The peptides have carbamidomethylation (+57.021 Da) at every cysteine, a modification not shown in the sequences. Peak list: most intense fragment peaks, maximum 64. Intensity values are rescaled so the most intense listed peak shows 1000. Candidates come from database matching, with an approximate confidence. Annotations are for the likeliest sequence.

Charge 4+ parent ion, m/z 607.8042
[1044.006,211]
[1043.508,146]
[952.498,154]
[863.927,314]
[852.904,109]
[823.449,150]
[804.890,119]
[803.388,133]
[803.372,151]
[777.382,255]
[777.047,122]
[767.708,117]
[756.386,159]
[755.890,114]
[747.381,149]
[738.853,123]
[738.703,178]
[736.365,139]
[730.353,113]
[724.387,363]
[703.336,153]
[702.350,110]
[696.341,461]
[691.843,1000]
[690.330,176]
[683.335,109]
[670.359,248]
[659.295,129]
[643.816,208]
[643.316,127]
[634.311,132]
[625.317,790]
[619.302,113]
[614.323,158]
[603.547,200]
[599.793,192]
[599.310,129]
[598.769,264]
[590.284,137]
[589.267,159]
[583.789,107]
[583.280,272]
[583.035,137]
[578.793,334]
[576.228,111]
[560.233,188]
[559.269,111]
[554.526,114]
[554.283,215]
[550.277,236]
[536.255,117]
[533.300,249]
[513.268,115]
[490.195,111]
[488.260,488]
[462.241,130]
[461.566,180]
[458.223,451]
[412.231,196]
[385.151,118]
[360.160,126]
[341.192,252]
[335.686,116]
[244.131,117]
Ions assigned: y3+ +HGK = 341.19, y4+ +F = 488.26, y5+ +H = 625.32, y6+ +V = 724.39, y7+ +V = 823.45, y7++ = 412.23, y8+ +E = 952.50, y10++ +GF = 578.79, y11++ +E = 643.32, y12++ +P = 691.84, y12+++ = 461.57, y13++ +K = 755.89, y15++ +TD = 863.93, y18++ +DMI = 1043.51, y19+++ +K = 738.70, y19++++ = 554.28, y20+++ +D = 777.05, y20++++ = 583.04, b4+ = 458.22, b5+ +M = 589.27, b6+ +I = 702.35, b7+ +T = 803.39, b13++ = 738.85, b14++ +E = 803.37, b15++ +V = 852.90, y11-H2O++ = 634.31, y12-NH3++ = 683.34, y13-NH3++ = 747.38, y14-NH3++ = 804.89, precursor-NH3++++ = 603.55, int. DMI = 360.16, int. DKDM = 490.20, int. PEGFE = 560.23, y20++++ 13C = 583.28, y13++ 13C = 756.39, y20+++ 13C = 777.38, y18++ 13C = 1044.01
Peptide call: VDKDMITDKPEGFEVVHFHGK - 0.99
Modifications: none
Calculated monoisotopic mass: 2427.1893 Da
Precursor error: -0.7 ppm
Bonds covered: 17 of 20
Measured neutral mass: 2427.188 Da
Order not shown by the fragments: G12-F13, H19-K21

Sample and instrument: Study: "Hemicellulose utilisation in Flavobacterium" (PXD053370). The sample derives from Flavobacterium sp. F52. Conditions of this sample: strain: DSM2064 (UW101); material: whole cells; medium: minimal A medium with xyloglucan. Digest: trypsin. Instrument = Orbitrap Fusion.